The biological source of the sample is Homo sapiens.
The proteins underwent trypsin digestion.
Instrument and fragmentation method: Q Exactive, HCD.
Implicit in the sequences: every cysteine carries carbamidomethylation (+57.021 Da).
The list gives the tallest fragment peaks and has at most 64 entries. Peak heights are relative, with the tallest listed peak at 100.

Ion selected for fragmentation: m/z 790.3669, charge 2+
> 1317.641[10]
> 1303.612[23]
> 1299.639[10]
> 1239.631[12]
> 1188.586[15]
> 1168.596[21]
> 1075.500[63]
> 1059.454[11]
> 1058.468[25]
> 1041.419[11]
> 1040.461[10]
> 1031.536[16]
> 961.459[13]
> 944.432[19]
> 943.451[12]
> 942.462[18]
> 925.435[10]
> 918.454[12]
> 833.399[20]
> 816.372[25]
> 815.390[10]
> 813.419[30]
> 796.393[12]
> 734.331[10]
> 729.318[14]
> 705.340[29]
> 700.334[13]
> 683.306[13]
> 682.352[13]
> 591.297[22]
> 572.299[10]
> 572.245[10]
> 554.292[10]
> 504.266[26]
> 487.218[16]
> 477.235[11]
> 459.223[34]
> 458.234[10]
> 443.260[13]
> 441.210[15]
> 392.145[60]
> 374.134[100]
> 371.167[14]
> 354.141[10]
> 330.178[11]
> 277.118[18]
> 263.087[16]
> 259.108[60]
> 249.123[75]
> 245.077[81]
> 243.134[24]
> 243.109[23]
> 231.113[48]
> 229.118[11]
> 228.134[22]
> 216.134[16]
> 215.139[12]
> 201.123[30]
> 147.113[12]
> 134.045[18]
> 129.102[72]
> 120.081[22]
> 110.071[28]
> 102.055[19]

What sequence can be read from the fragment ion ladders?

At charge 2+, a precursor m/z of 790.3669 gives a neutral mass of 1578.719 Da.

y fragments, read from the C-terminus, starting with one water and one proton (19.018):
y1 134.045: +115.027 = D
y2 263.087: +129.042 = E
y4 504.266: +241.179 = a gap, perhaps K + L/I
y5 591.297: +87.031 = S
y6 705.340: +114.043 = N
y7 833.399: +128.059 = Q
y8 961.459: +128.060 = Q
y9 1075.500: +114.041 = N
y10 1188.586: +113.086 = L/I
y11 1303.612: +115.026 = D
The whole peptide (MH+) lies 276.11 above the last y ion, matching a gap, perhaps E + F

Reading from the N-terminal end, the b series starts at a proton (1.007):
b2 277.118: +276.111 = a gap, perhaps E + F
b3 392.145: +115.027 = D
b? 1317.641: +925.496 = a gap, not read here
Taking water and the last b ion from MH+ leaves 244.07 = a gap, perhaps D + E, or M(+15.99) + P

Sequence with mass gaps: [276.111 Da]DLNQQNS[241.179 Da]ED. Mass does not tell L from I, so L stands for either.

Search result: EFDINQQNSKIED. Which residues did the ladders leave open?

276.111 Da is EF, whose residues add up to 276.111.
241.179 Da is KI, whose residues add up to 241.179.
Peptide mass: 1578.716 Da (calculated).

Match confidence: 99%
Peak annotations: 102.055 a(1)+, 120.081 immonium F, 134.045 y(1)+, 201.123 internal-DI-CO, 215.139 internal-IE-CO, 216.134 internal-SK, 228.134 internal-IN, 229.118 internal-DI, 243.109 internal-NQ, 243.134 internal-IE, 245.077 y(2)-H2O+, 249.123 a(2)+, 259.108 b(2)-H2O+, 263.087 y(2)+, 277.118 b(2)+, 330.178 internal-NSK, 371.167 internal-NQQ, 374.134 b(3)-H2O+, 392.145 b(3)+, 443.260 internal-NSKI, 458.234 internal-QNSK, 487.218 b(4)-H2O+, 504.266 y(4)+, 591.297 y(5)+, 705.340 y(6)+, 729.318 b(6)-H2O+, 815.390 y(7)-H2O+, 816.372 y(7)-NH3+, 833.399 y(7)+, 943.451 y(8)-H2O+, 944.432 y(8)-NH3+, 961.459 y(8)+, 1075.500 y(9)+, 1188.586 y(10)+, 1299.639 b(11)-H2O+, 1303.612 y(11)+, 1317.641 b(11)+